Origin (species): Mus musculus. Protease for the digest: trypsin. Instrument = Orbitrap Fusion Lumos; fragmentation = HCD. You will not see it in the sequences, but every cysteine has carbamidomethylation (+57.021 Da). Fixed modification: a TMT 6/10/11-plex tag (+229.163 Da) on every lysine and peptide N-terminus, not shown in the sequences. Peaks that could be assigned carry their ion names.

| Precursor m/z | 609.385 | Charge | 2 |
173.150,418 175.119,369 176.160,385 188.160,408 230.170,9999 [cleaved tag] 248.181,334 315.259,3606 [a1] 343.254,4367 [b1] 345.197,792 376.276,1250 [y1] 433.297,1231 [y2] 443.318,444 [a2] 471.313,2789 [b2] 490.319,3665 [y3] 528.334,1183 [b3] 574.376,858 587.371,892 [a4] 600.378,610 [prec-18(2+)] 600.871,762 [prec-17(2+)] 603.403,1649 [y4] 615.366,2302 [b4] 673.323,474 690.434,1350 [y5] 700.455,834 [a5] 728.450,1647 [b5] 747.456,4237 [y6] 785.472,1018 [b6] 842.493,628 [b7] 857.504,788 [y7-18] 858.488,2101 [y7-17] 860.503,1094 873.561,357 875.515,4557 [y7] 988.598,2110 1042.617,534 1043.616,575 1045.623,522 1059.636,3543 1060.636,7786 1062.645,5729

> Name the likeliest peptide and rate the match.
IQGSLGGK - almost certain, 99%